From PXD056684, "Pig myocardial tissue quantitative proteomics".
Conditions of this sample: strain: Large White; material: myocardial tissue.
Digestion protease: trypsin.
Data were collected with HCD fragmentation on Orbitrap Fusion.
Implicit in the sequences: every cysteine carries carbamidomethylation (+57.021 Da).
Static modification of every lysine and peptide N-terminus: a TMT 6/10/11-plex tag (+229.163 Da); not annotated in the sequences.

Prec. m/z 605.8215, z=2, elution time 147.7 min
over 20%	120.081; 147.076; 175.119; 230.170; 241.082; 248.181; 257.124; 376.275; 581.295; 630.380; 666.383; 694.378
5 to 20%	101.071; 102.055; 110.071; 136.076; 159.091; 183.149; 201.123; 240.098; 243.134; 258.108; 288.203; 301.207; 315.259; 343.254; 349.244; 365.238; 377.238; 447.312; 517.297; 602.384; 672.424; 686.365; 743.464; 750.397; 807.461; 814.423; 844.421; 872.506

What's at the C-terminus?
The residue is glutamine (Q).

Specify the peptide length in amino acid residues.
Length: 8 residues.

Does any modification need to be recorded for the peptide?
Yes. To be listed: oxidation on M2.

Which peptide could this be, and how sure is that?
FM[Oxidation]GLLEQQ
Assignment confidence: 99%

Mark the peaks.
101.071 is immonium Q, 102.055 is immonium E, 120.081 is immonium F, 147.076 is y1, 230.170 is intact tag, 257.124 is y2-H2O, 258.108 is y2-NH3, 349.244 is a1, 377.238 is b1, 517.297 is b3-CH4SO, 581.295 is b3, 630.380 is b4-CH4SO, 666.383 is a4, 694.378 is b4, 743.464 is b5-CH4SO, 807.461 is b5, 872.506 is b6-CH4SO

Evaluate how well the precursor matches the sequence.
A theoretical m/z of 605.8206 puts the error at +1.5 ppm.